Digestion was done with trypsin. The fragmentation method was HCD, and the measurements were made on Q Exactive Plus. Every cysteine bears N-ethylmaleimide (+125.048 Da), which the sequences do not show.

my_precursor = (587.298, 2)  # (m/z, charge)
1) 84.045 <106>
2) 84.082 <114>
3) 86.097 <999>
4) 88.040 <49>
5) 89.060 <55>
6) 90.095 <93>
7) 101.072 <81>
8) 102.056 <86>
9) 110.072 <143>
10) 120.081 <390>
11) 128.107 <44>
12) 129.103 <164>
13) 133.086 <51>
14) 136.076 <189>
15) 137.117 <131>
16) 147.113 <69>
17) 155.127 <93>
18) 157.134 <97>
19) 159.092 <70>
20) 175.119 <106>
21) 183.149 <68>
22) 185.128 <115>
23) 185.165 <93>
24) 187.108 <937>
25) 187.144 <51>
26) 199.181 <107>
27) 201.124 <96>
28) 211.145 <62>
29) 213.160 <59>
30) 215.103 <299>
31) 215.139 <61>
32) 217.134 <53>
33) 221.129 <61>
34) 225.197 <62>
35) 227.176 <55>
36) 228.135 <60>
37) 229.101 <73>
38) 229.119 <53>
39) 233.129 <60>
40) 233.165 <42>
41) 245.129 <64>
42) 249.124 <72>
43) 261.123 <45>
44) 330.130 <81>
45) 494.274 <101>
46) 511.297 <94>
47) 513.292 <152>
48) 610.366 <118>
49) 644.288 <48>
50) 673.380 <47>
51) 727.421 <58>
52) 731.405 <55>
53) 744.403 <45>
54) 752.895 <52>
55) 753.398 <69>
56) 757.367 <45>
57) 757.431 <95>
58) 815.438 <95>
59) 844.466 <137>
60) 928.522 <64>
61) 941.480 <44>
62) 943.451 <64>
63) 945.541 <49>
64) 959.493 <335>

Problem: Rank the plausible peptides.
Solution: DVDSFVDQLK(+8.01)
Probability correct: 0.99

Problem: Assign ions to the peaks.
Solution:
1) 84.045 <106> imm Q-NH3
2) 84.082 <114> n/a
3) 86.097 <999> imm L/I
4) 88.040 <49> a1
5) 89.060 <55> n/a
6) 90.095 <93> n/a
7) 101.072 <81> imm Q
8) 102.056 <86> n/a
9) 110.072 <143> n/a
10) 120.081 <390> imm F
11) 128.107 <44> n/a
12) 129.103 <164> n/a
13) 133.086 <51> n/a
14) 136.076 <189> n/a
15) 137.117 <131> y1-H2O
16) 147.113 <69> n/a
17) 155.127 <93> y1
18) 157.134 <97> n/a
19) 159.092 <70> n/a
20) 175.119 <106> n/a
21) 183.149 <68> n/a
22) 185.128 <115> n/a
23) 185.165 <93> n/a
24) 187.108 <937> a2
25) 187.144 <51> n/a
26) 199.181 <107> n/a
27) 201.124 <96> n/a
28) 211.145 <62> n/a
29) 213.160 <59> n/a
30) 215.103 <299> b2
31) 215.139 <61> n/a
32) 217.134 <53> n/a
33) 221.129 <61> n/a
34) 225.197 <62> n/a
35) 227.176 <55> n/a
36) 228.135 <60> n/a
37) 229.101 <73> n/a
38) 229.119 <53> n/a
39) 233.129 <60> n/a
40) 233.165 <42> n/a
41) 245.129 <64> n/a
42) 249.124 <72> n/a
43) 261.123 <45> n/a
44) 330.130 <81> b3
45) 494.274 <101> y4-NH3
46) 511.297 <94> y4
47) 513.292 <152> n/a
48) 610.366 <118> y5
49) 644.288 <48> n/a
50) 673.380 <47> n/a
51) 727.421 <58> n/a
52) 731.405 <55> n/a
53) 744.403 <45> n/a
54) 752.895 <52> n/a
55) 753.398 <69> n/a
56) 757.367 <45> n/a
57) 757.431 <95> y6
58) 815.438 <95> n/a
59) 844.466 <137> y7
60) 928.522 <64> n/a
61) 941.480 <44> y8-H2O
62) 943.451 <64> n/a
63) 945.541 <49> n/a
64) 959.493 <335> y8